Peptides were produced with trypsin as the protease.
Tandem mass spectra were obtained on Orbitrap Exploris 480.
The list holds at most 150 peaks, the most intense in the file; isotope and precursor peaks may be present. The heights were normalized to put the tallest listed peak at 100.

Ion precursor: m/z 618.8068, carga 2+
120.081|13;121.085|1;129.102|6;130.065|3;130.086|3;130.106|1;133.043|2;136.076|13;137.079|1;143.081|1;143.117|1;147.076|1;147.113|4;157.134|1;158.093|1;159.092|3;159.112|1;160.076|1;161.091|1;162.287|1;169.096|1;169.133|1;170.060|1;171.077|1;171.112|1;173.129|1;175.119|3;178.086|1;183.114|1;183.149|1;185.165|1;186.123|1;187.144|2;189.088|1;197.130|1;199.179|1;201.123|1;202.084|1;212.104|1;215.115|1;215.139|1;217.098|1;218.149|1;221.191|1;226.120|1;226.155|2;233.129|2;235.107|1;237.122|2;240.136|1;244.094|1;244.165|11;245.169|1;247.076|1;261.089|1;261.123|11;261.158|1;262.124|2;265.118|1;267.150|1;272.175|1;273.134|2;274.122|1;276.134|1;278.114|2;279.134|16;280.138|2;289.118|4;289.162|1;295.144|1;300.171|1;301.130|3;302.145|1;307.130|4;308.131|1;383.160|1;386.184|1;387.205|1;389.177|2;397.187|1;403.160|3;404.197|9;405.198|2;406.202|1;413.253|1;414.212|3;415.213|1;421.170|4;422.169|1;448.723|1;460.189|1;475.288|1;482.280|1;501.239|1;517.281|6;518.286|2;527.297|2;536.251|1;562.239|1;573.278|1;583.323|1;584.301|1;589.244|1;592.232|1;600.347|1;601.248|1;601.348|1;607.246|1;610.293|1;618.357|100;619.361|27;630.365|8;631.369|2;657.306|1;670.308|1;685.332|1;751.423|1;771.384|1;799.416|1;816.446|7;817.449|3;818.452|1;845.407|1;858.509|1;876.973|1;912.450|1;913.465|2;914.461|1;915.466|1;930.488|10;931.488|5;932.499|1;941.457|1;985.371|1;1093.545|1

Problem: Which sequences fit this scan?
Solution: {"[Acetyl]-TYNWLLC[Carbamidomethyl]PK": "probable"}

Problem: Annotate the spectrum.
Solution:
147.113: y1
244.165: y2
404.197: y3
517.281: y4
630.365: y5
816.446: y6
930.488: y7
1093.545: y8
307.130: b2
421.170: b3
607.246: b4
129.102: y1-H2O
130.086: y1-NH3
226.155: y2-H2O
386.184: y3-H2O
799.416: y6-NH3
913.465: y7-NH3
289.118: b2-H2O
403.160: b3-H2O
589.244: b4-H2O
279.134: a2
610.293: p-NH3 2+
272.175: int. WL-CO
273.134: int. NW-CO
274.122: int. LC[Carbamidomethyl]
278.114: int. YN
300.171: int. WL
301.130: int. NW
387.205: int. LLC[Carbamidomethyl]
413.253: int. WLL
414.212: int. NWL
527.297: int. NWLL
133.043: imm C(cam)
136.076: imm Y
159.092: imm W
130.106: y1-H2O isotope
137.079: imm Y isotope
245.169: y2 isotope
280.138: a2 isotope
308.131: b2 isotope
405.198: y3 isotope
406.202: y3 2nd isotope
415.213: int. NWL isotope
518.286: y4 isotope
631.369: y5 isotope
817.449: y6 isotope
818.452: y6 2nd isotope
914.461: y7-NH3 isotope
915.466: y7-NH3 2nd isotope
931.488: y7 isotope
932.499: y7 2nd isotope